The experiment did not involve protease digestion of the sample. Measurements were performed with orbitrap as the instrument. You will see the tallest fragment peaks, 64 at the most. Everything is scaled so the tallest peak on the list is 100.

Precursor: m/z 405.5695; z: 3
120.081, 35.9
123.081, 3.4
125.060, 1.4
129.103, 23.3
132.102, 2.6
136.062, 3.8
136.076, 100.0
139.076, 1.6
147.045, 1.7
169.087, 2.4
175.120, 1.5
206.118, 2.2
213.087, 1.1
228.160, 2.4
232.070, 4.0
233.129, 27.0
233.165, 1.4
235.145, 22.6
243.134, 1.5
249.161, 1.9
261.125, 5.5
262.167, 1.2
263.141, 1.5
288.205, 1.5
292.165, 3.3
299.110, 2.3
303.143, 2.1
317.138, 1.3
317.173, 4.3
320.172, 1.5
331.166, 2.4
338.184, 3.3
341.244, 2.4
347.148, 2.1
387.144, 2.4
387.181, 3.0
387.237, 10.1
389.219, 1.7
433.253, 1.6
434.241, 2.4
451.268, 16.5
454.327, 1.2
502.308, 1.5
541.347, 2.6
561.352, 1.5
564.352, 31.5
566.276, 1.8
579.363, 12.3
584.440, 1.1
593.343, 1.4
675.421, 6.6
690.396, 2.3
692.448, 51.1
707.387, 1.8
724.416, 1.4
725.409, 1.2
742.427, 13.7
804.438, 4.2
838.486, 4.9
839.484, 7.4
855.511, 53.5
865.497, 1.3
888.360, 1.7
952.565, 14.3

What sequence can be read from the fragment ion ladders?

For the precursor at m/z 405.5695 in charge state 3+, the neutral mass is 1213.687 Da.

y ladder, starting at 19.018 for water plus a proton, read from the C-terminus:
y1 132.102: +113.084 = L/I
y2 288.205: +156.103 = R
y3 451.268: +163.063 = Y
y4 564.352: +113.084 = L/I
y5 692.448: +128.096 = K
y6 855.511: +163.063 = Y
y7 952.565: +97.054 = P
How far from the last y ion to MH+? 262.13 = tentatively V + Y, order unknown

These singly charged ions give only part of the sequence: (262.13 Da)PYKLYRL. L stands for leucine or isoleucine, which have the same mass.

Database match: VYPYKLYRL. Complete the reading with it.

262.13 = VY (calculated 262.132)
The peptide's calculated mass is 1213.686 Da.

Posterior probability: 99%
Interpreted peaks: y1 132.102; imm(Y) 136.076; YP-CO internal 233.129; a2 235.145; YP internal 261.125; b2 263.141; y2 288.205; YK internal 292.165; b5-H2O 2+ 317.173; YR internal 320.172; PYK internal 389.219; y3-NH3 434.241; y3 451.268; PYKL internal 502.308; KLYR internal 561.352; y4 564.352; y5-NH3 675.421; y5 692.448; y6-NH3 838.486; y6 855.511; y7 952.565